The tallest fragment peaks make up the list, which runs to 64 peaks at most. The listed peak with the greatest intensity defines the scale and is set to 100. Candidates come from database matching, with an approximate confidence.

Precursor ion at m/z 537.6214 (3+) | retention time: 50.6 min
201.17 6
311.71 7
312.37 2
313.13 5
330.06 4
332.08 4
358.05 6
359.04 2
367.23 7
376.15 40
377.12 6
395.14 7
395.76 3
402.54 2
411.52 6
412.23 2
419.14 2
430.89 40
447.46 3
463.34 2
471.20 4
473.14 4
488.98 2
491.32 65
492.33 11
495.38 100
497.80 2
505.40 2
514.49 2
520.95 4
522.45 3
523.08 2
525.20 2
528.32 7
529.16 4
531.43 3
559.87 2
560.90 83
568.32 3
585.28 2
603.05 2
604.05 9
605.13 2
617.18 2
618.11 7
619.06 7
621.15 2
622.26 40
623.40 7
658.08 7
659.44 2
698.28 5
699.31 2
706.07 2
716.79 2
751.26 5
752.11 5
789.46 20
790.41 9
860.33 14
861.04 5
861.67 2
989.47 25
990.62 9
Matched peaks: 376.15 (y1 +K(tmt)); 491.32 (y2 +D); 622.26 (y3 +M); 751.26 (y4 +E); 789.46 (b5); 395.14 (b5^2); 860.33 (b6 +A); 430.89 (b6^2); 989.47 (b7 +E); 495.38 (b7^2); 560.90 (b8^2 +M); 473.14 (y2-H2O); 377.12 (y1 13C); 492.33 (y2 13C); 623.40 (y3 13C); 790.41 (b5 13C); 990.62 (b7 13C)
Proposed peptide: (tmt)-EVSLMAEMDK(tmt) (0.99)
Modified residues: a TMT 6/10/11-plex tag on the N-terminus and a TMT 6/10/11-plex tag on K10 | Mass error: -2.3 ppm | Share of listed intensity explained: 74% | Backbone bonds with an ion: 5 of 9 | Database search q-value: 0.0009 | Measured neutral mass: 1609.842 Da

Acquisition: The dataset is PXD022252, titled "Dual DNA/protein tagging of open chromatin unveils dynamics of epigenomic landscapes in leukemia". Origin (species): Homo sapiens. Digested with trypsin. The instrument was LTQ Orbitrap, and the fragmentation method was CID. Fragment masses are of low resolution, good to about 0.5 m/z.